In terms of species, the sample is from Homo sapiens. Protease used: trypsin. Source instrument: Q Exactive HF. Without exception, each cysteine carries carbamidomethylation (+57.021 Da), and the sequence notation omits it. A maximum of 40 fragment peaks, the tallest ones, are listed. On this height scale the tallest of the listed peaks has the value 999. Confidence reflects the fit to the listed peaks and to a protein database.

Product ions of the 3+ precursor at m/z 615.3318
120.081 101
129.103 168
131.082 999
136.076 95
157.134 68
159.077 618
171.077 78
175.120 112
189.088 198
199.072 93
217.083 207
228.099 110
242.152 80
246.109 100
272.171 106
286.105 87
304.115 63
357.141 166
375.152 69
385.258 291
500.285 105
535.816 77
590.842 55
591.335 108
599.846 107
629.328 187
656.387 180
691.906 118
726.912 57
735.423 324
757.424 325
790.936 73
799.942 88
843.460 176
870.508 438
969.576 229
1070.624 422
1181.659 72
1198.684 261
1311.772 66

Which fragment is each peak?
[(175.120, "y1 +R"), (272.171, "y2 +P"), (385.258, "y3 +L"), (500.285, "y4 +D"), (629.328, "y5 +E"), (757.424, "y6 +K"), (870.508, "y7 +I"), (969.576, "y8 +V"), (1070.624, "y9 +T"), (535.816, "y9++"), (1198.684, "y10 +Q"), (599.846, "y10++"), (1311.772, "y11 +L"), (656.387, "y11++"), (691.906, "y12++ +A"), (735.423, "y13++ +S"), (799.942, "y14++ +E"), (843.460, "y15++ +S"), (159.077, "b2 +SA"), (246.109, "b3 +S"), (375.152, "b4 +E"), (1181.659, "y10-NH3"), (590.842, "y10-H2O++"), (591.335, "y10-NH3++"), (726.912, "y13-NH3++"), (790.936, "y14-H2O++"), (228.099, "b3-H2O"), (357.141, "b4-H2O"), (131.082, "a2"), (189.088, "internal SE-CO"), (199.072, "internal SE-H2O"), (217.083, "internal SE"), (242.152, "internal LQ"), (286.105, "internal SES-H2O"), (304.115, "internal SES")]

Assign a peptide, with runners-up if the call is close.
SASESALQTVIKEDLPR [0.99]

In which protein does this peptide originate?
Laminin subunit alpha-3 (LAMA3, Q16787), residues 2198 to 2214.

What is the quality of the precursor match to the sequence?
Calc. m/z 615.3302, error +2.6 ppm.

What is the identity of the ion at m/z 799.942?
The peak at m/z 799.942 is assigned to y14++, which represents the last 14 residues (ESALQTVIKEDLPR), charge 2+.

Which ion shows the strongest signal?
Ion: a2. m/z: 131.082. Corresponds to the first 2 residues (SA), charge 1+, minus CO.